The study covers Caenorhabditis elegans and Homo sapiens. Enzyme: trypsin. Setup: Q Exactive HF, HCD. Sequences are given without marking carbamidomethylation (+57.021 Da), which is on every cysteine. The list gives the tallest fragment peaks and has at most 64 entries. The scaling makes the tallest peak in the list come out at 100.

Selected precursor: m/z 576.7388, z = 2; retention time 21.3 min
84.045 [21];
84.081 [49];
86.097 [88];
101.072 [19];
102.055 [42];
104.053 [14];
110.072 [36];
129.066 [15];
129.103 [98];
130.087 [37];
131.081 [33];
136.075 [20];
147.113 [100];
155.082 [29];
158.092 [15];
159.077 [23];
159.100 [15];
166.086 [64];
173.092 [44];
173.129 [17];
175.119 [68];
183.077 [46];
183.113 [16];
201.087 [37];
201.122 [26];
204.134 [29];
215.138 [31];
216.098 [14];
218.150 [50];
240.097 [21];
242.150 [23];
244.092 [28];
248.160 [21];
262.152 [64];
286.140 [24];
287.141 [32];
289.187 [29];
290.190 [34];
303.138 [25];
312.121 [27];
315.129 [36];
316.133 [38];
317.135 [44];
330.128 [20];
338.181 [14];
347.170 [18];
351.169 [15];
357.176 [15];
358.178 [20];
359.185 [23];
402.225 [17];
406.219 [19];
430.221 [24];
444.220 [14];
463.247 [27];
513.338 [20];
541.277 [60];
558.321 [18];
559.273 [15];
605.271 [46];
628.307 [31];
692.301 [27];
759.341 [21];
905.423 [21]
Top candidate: EAEMSPGEM[Oxidation]R, probability 98%
Elemental formula: C44H73N13O19S2
Calculated monoisotopic mass: 1151.4587 Da
Backbone bonds with an ion: 5 of 9
Protein's organism: Caenorhabditis elegans
Measured neutral mass: 1151.463 Da
Order not fixed by the main ion series: E1-A2, P6-M9
Annotation: y1 = 175.119, b2-H2O = 183.077, y5 = 605.271, a2 = 173.092, a1 = 102.055, MSP internal = 316.133, b2 = 201.087, y6-CH4SO = 628.307, b3-H2O = 312.121, y6 = 692.301, y5^2 = 303.138, immonium E-H2O = 84.045, y7-CH4SO = 759.341, b3 = 330.128, y1-NH3 = 158.092, y4-CH4SO = 444.220, immonium M = 104.053